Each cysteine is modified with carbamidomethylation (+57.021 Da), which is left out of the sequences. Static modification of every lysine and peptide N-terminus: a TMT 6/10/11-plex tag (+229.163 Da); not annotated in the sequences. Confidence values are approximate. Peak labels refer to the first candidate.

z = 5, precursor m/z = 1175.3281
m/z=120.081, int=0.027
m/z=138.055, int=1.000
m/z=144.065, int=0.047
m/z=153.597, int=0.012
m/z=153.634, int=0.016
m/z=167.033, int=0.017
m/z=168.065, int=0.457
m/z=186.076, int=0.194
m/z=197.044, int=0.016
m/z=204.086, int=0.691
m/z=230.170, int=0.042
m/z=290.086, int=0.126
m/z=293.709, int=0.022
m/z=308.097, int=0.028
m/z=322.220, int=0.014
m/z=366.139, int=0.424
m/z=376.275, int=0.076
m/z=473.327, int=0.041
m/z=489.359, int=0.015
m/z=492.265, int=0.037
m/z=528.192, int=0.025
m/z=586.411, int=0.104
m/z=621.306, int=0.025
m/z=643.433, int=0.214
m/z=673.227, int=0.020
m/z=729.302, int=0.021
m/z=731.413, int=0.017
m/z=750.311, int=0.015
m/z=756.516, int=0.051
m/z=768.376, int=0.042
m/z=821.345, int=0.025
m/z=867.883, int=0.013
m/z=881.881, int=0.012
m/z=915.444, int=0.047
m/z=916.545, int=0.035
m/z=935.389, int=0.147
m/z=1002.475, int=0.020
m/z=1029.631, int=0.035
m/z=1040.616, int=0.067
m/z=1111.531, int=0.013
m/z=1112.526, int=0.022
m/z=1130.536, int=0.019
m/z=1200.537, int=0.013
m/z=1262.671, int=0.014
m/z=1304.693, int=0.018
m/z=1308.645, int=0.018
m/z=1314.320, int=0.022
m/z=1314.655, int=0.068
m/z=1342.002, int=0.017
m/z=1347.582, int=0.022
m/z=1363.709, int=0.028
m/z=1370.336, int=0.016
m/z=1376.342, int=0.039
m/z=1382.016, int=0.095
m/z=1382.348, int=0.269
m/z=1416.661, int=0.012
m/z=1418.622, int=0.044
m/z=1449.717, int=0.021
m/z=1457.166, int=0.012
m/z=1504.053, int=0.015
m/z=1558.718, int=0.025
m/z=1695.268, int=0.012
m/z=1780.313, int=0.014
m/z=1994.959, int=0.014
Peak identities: immonium F = 120.081, oxonium HexNAc fragment = 138.055, oxonium HexNAc fragment = 144.065, oxonium HexNAc-2H2O = 168.065, oxonium HexNAc-H2O = 186.076, oxonium HexNAc = 204.086, intact tag = 230.170, oxonium NeuGc-H2O = 290.086, y3²⁺ = 293.709, oxonium NeuGc = 308.097, y4²⁺ = 322.220, oxonium HexHexNAc = 366.139, y1 = 376.275, y2 = 489.359, b2 = 492.265, oxonium Hex2HexNAc = 528.192, y3 = 586.411, b3 = 621.306, y4 = 643.433, y5 = 756.516, b4 = 768.376, b5 = 915.444, y6 = 916.545, b6 = 1002.475, y7 = 1029.631, b15²⁺ = 1111.531, b7-H2O = 1112.526, b7 = 1130.536, y9 = 1304.693, Y0³⁺ = 1314.320, Y0³⁺ isotope = 1314.655, b9 = 1347.582, Y1³⁺ = 1382.016, Y1³⁺ isotope = 1382.348, b10 = 1418.622, Y2³⁺ = 1449.717
Peptide call: FDEFFSQGCAPGYEKN[Glycan:HexNAc4Hex5NeuGc1]STLCDLCIGPLK via the M+2 peak
Estimated confidence: very likely, 90%
Intensity explained: 87%; Bond coverage: 17 of 27

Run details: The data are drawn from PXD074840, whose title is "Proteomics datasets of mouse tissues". The biological material was derived from Mus musculus. The sample: strain: C57BL/6N; sex: male and female mixed in TMT set. Proteins were digested with trypsin. Note that the data were acquired on Orbitrap Exploris 240 with HCD fragmentation.